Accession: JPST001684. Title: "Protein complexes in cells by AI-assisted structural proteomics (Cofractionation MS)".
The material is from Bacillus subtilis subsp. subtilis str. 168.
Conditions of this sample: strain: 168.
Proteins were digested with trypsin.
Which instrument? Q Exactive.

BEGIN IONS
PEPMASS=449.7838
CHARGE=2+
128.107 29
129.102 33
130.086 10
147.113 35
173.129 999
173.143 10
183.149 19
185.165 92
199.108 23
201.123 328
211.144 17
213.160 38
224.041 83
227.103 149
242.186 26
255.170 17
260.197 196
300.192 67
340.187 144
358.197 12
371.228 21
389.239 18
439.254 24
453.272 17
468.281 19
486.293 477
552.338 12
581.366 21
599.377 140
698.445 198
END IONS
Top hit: SLVLPELK 99%
Modifications: none
Molecular formula: C42H75N9O12
Calculated mass: 897.5535 Da
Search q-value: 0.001
Source protein: Glyceraldehyde-3-phosphate dehydrogenase 1 (gapA, P09124)
Residues: 217-224
Protein's organism: Bacillus subtilis
Termini: one end was not made by the enzyme
Matched peaks: {"y1-H2O": 129.10, "y1-NH3": 130.09, "y1": 147.11, "a2": 173.13, "internal LP-CO": 183.15, "internal LV-CO": 185.17, "internal PE-CO": 199.11, "b2": 201.12, "internal LP": 211.14, "internal LV": 213.16, "internal PE": 227.10, "y2-H2O": 242.19, "y2": 260.20, "b3": 300.19, "internal LPE": 340.19, "y3-H2O": 371.23, "y3": 389.24, "internal VLPE": 439.25, "internal LPEL": 453.27, "y4-H2O": 468.28, "y4": 486.29, "y5-H2O": 581.37, "y5": 599.38, "y6": 698.45}